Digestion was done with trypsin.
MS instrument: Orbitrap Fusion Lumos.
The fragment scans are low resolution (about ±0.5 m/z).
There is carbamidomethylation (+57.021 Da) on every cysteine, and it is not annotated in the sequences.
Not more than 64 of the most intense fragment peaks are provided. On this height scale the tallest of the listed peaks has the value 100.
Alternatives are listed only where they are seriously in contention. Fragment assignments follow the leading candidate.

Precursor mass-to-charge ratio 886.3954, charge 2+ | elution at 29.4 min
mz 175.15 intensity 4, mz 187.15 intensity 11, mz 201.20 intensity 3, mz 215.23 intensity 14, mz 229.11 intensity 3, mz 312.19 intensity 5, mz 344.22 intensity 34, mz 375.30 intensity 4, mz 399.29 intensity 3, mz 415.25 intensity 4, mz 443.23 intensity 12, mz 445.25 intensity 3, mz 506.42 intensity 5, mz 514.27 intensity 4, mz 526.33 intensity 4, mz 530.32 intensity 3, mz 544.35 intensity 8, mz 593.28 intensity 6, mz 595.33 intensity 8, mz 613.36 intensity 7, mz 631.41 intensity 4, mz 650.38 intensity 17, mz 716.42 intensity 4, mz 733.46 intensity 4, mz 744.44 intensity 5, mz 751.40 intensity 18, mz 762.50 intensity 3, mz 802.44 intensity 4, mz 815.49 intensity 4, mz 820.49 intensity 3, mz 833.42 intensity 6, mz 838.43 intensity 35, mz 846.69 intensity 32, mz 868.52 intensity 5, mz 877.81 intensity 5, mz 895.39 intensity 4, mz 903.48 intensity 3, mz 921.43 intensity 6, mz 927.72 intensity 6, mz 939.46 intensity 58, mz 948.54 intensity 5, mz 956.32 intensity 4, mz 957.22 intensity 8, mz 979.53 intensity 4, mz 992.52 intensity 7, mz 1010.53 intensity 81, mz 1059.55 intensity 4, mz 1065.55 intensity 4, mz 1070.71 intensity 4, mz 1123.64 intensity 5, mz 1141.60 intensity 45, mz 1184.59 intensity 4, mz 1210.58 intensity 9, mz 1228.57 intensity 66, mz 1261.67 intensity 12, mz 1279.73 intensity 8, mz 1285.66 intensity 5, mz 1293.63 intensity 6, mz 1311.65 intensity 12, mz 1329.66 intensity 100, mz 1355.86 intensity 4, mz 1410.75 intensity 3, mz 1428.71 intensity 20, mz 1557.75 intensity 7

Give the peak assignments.
175.15 y1 +R | 375.30 y3 +AE | 506.42 y4 +M | 593.28 y5 +S | 650.38 y6 +G | 751.40 y7 +T | 838.43 y8 +S | 939.46 y9 +T | 1010.53 y10 +A | 1141.60 y11 +M | 1228.57 y12 +S | 1329.66 y13 +T | 1428.71 y14 +V | 1557.75 y15 +E | 215.23 b2 +DV | 344.22 b3 +E | 443.23 b4 +V | 544.35 b5 +T | 631.41 b6 +S | 762.50 b7 +M | 833.42 b8 +A | 733.46 y7-H2O | 921.43 y9-H2O | 992.52 y10-H2O | 1123.64 y11-H2O | 1210.58 y12-H2O | 1311.65 y13-H2O | 1410.75 y14-H2O | 526.33 b5-H2O | 613.36 b6-H2O | 744.44 b7-H2O | 815.49 b8-H2O | 187.15 a2 | 415.25 a4

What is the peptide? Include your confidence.
* DVEVTSMATSTGSMAER (prob. 99%)

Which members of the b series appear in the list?
b2, b3, b4, b5, b6, b7 and b8.